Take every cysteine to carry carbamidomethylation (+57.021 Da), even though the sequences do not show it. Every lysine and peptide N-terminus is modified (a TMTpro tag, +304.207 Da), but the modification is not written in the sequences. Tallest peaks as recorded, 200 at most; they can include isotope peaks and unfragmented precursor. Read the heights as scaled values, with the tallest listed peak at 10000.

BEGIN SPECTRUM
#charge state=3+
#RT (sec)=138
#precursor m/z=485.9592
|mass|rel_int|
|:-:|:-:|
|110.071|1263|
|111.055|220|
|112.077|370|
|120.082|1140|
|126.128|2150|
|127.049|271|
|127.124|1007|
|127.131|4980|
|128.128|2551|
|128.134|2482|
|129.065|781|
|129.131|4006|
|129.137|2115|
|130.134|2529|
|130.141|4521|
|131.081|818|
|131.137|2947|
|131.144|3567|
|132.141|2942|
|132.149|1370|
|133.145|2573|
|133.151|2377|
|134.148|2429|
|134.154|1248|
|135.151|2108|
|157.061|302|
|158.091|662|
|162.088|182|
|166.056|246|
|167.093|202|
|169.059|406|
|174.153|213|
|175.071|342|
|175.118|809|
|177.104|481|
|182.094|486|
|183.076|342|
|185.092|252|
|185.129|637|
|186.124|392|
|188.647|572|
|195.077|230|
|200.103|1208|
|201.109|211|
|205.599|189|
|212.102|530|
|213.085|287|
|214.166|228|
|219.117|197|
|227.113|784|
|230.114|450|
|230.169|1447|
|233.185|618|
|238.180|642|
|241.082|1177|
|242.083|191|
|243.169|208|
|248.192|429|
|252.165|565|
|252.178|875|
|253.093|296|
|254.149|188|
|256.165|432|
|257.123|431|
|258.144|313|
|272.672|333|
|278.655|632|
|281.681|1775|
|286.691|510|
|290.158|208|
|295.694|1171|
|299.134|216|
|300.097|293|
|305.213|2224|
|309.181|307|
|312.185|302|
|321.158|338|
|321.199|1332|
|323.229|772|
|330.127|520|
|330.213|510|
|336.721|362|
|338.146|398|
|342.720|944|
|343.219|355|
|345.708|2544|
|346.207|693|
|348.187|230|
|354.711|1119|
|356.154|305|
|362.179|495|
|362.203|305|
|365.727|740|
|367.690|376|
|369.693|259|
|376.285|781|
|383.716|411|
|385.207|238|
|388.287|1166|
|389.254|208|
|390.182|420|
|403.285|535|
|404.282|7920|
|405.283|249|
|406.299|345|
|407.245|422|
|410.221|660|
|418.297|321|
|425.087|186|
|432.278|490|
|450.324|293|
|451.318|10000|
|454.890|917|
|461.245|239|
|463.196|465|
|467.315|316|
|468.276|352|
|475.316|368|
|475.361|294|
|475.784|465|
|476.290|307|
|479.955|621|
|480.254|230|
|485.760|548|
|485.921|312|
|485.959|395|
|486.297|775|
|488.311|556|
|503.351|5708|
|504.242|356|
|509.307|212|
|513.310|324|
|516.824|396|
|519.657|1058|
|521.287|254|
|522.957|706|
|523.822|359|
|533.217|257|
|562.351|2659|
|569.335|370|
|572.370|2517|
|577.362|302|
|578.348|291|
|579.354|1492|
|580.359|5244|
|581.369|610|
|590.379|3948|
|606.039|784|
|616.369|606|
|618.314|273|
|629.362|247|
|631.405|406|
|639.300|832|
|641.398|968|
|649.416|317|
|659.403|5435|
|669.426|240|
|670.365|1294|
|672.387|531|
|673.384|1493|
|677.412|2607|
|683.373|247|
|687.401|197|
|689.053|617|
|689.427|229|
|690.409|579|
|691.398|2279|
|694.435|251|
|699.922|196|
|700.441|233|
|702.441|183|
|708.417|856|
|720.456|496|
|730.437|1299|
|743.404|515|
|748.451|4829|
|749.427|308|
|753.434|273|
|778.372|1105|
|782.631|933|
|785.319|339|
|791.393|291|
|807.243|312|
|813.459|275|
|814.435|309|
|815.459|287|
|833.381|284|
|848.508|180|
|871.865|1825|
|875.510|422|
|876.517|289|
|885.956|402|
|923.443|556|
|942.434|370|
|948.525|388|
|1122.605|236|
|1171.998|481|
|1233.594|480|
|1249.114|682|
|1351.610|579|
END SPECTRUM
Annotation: tag reporter 126.128; tag reporter 127.124; tag reporter 127.131; tag reporter 128.128; tag reporter 128.134; tag reporter 129.131; tag reporter 129.137; tag reporter 130.134; tag reporter 130.141; tag reporter 131.137; tag reporter 131.144; tag reporter 132.141; tag reporter 132.149; tag reporter 133.145; tag reporter 133.151; tag reporter 134.148; tag reporter 134.154; tag reporter 135.151; internal-SS-H2O 157.061; internal-SS 175.071; internal-AQ 200.103; y_2-H2O²⁺ 281.681; tag ion 305.213; y_3-H2O²⁺ 345.708; y_3-H2O²⁺ M+1 346.207; y_3²⁺ 354.711; a_1 376.285; b_1 404.282; b_1 M+1 405.283; y_1 451.318; a_2 475.361; precursor-H2O³⁺ 479.955; precursor³⁺ 485.959; b_2 503.351; y_2-H2O 562.351; b_3-H2O 572.370; y_2 580.359; b_3 590.379; a_4 649.416; b_4-H2O 659.403; b_4 677.412; y_3-H2O 690.409; y_3-NH3 691.398; y_3 708.417; a_5 720.456; b_5-H2O 730.437; b_5 748.451
Peptide candidates:
  VVSSAQEK, 99%
Modified residues: only the fixed ones
Formula: C51[13C]14H112N12[15N]4O20
Theoretical neutral mass: 1454.8590 Da
Precursor mass error: -2.2 ppm
Intensity explained: 61%
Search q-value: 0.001
Protein match: 5-phosphohydroxy-L-lysine phospho-lyase (PHYKPL, Q8IUZ5)
Protein's organism: Homo sapiens
Order not shown by the fragments: none

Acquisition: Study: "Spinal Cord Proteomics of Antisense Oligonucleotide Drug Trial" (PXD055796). The sample was taken from Homo sapiens. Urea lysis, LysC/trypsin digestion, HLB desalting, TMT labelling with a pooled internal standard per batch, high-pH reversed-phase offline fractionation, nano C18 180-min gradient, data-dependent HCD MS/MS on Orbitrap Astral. Proteolysis: trypsin. Note that the data were acquired on Orbitrap Astral with HCD fragmentation.